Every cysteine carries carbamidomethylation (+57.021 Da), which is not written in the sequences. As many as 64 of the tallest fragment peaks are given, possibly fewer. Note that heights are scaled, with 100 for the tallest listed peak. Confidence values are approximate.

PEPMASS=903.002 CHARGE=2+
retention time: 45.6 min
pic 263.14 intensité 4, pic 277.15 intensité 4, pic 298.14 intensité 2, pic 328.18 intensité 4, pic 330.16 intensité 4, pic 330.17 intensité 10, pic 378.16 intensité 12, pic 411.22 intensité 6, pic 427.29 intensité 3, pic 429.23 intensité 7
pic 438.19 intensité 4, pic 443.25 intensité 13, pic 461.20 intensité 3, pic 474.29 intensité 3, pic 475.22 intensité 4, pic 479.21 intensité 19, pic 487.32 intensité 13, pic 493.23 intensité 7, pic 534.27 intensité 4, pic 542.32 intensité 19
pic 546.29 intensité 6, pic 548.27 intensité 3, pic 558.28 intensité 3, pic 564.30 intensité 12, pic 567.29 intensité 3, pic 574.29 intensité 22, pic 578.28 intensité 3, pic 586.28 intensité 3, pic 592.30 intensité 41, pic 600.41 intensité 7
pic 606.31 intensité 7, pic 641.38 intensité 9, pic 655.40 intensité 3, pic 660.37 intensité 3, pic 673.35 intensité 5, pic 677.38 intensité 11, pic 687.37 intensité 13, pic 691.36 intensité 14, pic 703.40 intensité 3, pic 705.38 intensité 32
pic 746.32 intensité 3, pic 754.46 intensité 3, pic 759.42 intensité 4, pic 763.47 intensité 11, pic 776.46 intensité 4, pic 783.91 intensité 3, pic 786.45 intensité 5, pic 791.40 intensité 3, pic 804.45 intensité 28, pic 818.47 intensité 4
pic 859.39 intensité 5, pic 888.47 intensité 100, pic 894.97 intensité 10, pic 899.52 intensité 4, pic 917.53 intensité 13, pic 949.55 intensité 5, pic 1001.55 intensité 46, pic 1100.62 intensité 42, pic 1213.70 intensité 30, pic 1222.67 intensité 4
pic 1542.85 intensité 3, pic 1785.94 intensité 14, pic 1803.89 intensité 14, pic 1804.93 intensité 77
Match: YVDTLIVIPNQNLFR (99%)
PTMs: none | Elemental formula: C84H133N21O23 | Protein match: Cell division protein FtsZ (ftsZ, B8H080) | Location: 160-174 | Taxon: Caulobacter vibrioides | Order not shown by the fragments: Y1-V2, P9-R15
What each peak is: b2 at 263.14, DTL internal at 330.17, b3 at 378.16, VDTL internal at 429.23, DTLI internal at 443.25, b4-H2O at 461.20, b4 at 479.21, a5 at 564.30, b5-H2O at 574.29, b5 at 592.30, a6 at 677.38, b6-H2O at 687.37, b6 at 705.38, a7 at 776.46, b7 at 804.45, y7 at 888.47, b8-H2O at 899.52, b8 at 917.53, y8 at 1001.55, y9 at 1100.62, y10 at 1213.70, y13 at 1542.85

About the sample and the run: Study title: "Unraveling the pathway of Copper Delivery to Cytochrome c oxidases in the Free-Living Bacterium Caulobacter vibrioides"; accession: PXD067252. The sample originates from Caulobacter vibrioides NA1000. Sample conditions: strain: NA1000; material: whole cells. The proteins were cleaved with trypsin. Mass spectrometer used: timsTOF Pro.